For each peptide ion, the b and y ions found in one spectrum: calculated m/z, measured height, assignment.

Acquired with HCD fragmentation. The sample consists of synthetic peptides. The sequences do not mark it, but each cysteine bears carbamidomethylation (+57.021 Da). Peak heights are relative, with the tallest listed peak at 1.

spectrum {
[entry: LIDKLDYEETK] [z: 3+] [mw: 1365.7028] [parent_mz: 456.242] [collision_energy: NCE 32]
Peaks
<147.113, 0.280> (y1)
<227.175, 0.120> (b2)
<248.160, 0.700> (y2)
<377.203, 0.170> (y3)
<470.297, 0.120> (b4)
<506.246, 0.220> (y4)
<513.261, 0.490> (y8 2+)
<570.775, 0.650> (y9 2+)
<583.381, 0.020> (b5)
<627.317, 0.330> (y10 2+)
<669.309, 0.450> (y5)
<698.408, 0.050> (b6)
<784.336, 0.890> (y6)
<897.420, 1.000> (y7)
<1025.515, 0.110> (y8)
<1140.542, 0.120> (y9)
}

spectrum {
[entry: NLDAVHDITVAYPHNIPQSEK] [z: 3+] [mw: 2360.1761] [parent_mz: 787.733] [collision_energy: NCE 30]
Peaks
<147.113, 0.250> (y1)
<228.134, 0.420> (b2)
<276.155, 0.060> (y2)
<343.161, 0.310> (b3)
<363.187, 0.120> (y3)
<414.198, 0.540> (b4)
<476.746, 0.260> (y8 2+)
<490.246, 0.050> (b9 2+)
<513.267, 0.150> (b5)
<525.272, 1.000> (y9 2+)
<539.780, 0.050> (b10 2+)
<575.299, 0.060> (b11 2+)
<588.299, 0.900> (y5)
<606.804, 0.160> (y10 2+)
<642.323, 0.060> (y11 2+)
<650.326, 0.240> (b6)
<701.383, 0.200> (y6)
<742.381, 0.070> (y13 2+)
<765.353, 0.150> (b7)
<815.426, 0.340> (y7)
<830.908, 0.250> (b15 2+)
<856.436, 0.170> (y15 2+)
<878.437, 0.200> (b8)
<887.450, 0.250> (b16 2+)
<924.966, 0.770> (y16 2+)
<952.485, 0.300> (y8)
<974.500, 0.510> (y17 2+)
<979.484, 0.260> (b9)
<1010.018, 0.060> (y18 2+)
<1049.537, 0.850> (y9)
<1067.532, 0.280> (y19 2+)
<1078.553, 0.140> (b10)
<1149.590, 0.520> (b11)
<1212.601, 0.200> (y10)
<1283.638, 0.130> (y11)
<1312.653, 0.260> (b12)
}

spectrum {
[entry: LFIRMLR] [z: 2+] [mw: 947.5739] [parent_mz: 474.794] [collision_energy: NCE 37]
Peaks
<175.119, 1.000> (y1)
<261.160, 0.425> (b2)
<265.676, 0.025> (b4 2+)
<288.176, 0.025> (y4 2+)
<288.203, 0.125> (y2)
<344.718, 0.238> (y5 2+)
<374.244, 0.038> (b3)
<418.252, 0.238> (y6 2+)
<419.243, 0.337> (y3)
<530.345, 0.312> (b4)
<575.345, 0.050> (y4)
<661.385, 0.225> (b5)
<688.429, 0.050> (y5)
<774.469, 0.188> (b6)
<835.497, 0.038> (y6)
}

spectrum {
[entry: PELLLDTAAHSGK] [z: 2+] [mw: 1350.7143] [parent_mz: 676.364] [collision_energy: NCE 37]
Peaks
<147.113, 0.190> (y1)
<204.134, 0.050> (y2)
<227.103, 1.000> (b2)
<291.166, 0.130> (y3)
<340.187, 0.570> (b3)
<428.225, 0.300> (y4)
<453.271, 0.100> (b4)
<499.262, 0.140> (y5)
<570.299, 0.090> (y6)
<671.347, 0.160> (y7)
<786.374, 0.220> (y8)
<899.458, 0.350> (y9)
<1012.542, 0.160> (y10)
<1125.626, 0.150> (y11)
<1254.669, 0.040> (y12)
}

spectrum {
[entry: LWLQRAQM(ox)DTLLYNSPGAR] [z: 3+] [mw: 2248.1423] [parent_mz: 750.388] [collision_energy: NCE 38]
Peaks
<175.119, 0.260> (y1)
<246.156, 0.020> (y2)
<300.171, 0.620> (b2)
<303.178, 0.040> (y3)
<400.230, 0.400> (y4)
<413.255, 0.040> (b3)
<448.759, 0.010> (b7 2+)
<487.262, 0.340> (y5)
<522.276, 0.010> (b8 2+)
<579.790, 0.020> (b9 2+)
<601.305, 0.600> (y6)
<630.314, 0.050> (b10 2+)
<697.414, 0.100> (b5)
<764.369, 1.000> (y7)
<768.452, 0.050> (b6)
<877.453, 0.710> (y8)
<896.510, 0.150> (b7)
<918.955, 0.020> (y16 2+)
<975.497, 0.080> (y17 2+)
<990.537, 0.240> (y9)
<1043.546, 0.020> (b8)
<1091.584, 0.120> (y10)
<1158.572, 0.090> (b9)
<1206.611, 0.040> (y11)
<1259.620, 0.070> (b10)
<1372.704, 0.040> (b11)
}

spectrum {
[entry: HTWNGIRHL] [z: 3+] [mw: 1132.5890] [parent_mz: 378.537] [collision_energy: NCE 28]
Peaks
<132.102, 1.000> (y1)
<239.114, 0.810> (b2)
<269.161, 0.180> (y2)
<270.122, 0.170> (b4 2+)
<298.187, 0.240> (y5 2+)
<355.209, 0.180> (y6 2+)
<425.262, 0.780> (y3)
<433.225, 0.650> (b7 2+)
<448.248, 0.160> (y7 2+)
<498.772, 0.250> (y8 2+)
<501.754, 0.630> (b8 2+)
<538.346, 0.120> (y4)
<595.367, 0.730> (y5)
<596.258, 0.280> (b5)
<709.410, 0.890> (y6)
<865.443, 0.200> (b7)
}